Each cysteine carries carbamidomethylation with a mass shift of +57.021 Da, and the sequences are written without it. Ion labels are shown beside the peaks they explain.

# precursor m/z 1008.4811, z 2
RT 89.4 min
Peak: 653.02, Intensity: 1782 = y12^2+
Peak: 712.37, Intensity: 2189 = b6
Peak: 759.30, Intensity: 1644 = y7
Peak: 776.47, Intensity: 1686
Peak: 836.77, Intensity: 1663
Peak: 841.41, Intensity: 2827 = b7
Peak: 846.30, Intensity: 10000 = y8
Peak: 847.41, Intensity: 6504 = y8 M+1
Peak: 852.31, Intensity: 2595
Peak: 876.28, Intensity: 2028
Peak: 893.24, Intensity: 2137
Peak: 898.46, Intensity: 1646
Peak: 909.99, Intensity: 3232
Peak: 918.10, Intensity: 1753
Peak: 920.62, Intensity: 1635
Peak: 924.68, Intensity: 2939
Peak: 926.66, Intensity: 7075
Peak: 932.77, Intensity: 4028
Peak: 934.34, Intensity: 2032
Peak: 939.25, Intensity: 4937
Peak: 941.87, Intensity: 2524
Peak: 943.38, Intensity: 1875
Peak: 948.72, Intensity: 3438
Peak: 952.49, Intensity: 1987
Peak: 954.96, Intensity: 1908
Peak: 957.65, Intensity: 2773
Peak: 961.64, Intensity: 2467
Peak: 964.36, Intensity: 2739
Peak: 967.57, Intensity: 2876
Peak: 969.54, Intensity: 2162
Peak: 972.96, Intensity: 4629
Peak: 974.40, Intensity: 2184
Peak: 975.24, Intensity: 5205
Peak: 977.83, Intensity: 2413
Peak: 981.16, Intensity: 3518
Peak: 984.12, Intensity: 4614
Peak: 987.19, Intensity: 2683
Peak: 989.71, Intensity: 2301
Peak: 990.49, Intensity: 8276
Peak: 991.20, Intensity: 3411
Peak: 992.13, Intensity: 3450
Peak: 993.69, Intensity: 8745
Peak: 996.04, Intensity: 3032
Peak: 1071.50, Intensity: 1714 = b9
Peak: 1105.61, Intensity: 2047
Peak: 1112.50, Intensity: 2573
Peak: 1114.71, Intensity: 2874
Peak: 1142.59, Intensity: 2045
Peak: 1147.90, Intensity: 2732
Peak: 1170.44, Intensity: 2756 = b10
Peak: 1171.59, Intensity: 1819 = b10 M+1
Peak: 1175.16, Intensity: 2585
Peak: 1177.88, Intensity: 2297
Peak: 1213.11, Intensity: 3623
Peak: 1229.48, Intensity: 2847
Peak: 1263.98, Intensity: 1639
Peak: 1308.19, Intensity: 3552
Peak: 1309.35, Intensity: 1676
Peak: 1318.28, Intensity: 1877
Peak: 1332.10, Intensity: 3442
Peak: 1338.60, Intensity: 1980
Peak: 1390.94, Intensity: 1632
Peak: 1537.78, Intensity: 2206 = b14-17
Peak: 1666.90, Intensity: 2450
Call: (-17.03)-QFIQVLEDDVSPAEAESR (prob. 90%)
Theoretical neutral mass: 2014.9484 Da | Cleavages seen: 5 of 17 | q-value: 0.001 | Observed mass: 2014.948 Da | Order not fixed by the main ion series: Q1-L6, P12-R18

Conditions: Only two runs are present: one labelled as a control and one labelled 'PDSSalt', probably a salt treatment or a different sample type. Peptides were produced with trypsin as the protease. Fragmentation technique: CID. Low-resolution MS/MS; allow 0.5 m/z on fragment masses.